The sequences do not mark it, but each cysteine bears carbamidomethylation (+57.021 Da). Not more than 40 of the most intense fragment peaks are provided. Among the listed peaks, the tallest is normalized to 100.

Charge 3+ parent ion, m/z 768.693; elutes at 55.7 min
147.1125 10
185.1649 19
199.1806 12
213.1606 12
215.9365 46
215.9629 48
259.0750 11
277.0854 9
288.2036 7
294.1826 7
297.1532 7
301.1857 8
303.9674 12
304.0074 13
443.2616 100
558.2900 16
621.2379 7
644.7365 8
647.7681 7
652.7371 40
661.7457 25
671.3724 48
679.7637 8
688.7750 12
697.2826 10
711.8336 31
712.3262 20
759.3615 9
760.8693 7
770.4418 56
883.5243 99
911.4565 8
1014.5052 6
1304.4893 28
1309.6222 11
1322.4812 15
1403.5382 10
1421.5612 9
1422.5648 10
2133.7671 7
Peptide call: EM(+15.99)EEERTDDNGVLVLDPAQK (prob. 90%)
Modified residues: oxidation on M2 | Molecular formula: C94H154N26O39S | Theoretical neutral mass: 2303.0587 Da | Matched intensity: 60% | Bonds covered: 8 of 19 | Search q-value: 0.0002 | Source protein: Cell surface glycoprotein MUC18 (MCAM, E1BHQ9) | Protein positions: 292-311 | Observed mass: 2303.057 Da
Matched peaks: y(1) (147.1125) | internal VL-CO (185.1649) | internal VL (213.1606) | b(2)-H2O (259.0750) | b(2) (277.0854) | internal PAQ (297.1532) | y(4) (443.2616) | y(5) (558.2900) | b(11)-H2O++ (652.7371) | b(11)++ (661.7457) | y(6) (671.3724) | y(7) (770.4418) | y(8) (883.5243) | y(18)++ (1014.5052) | b(11) (1322.4812) | b(12)-H2O (1403.5382) | b(12) (1421.5612) | b(12) 13C (1422.5648)

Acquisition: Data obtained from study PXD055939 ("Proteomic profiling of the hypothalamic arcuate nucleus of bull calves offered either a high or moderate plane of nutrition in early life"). Species of origin: Bos taurus. Recorded for this sample: material: hypothalamic arcuate nucleus. Digested with trypsin. The instrument in this experiment was Q Exactive HF; ions were fragmented by HCD.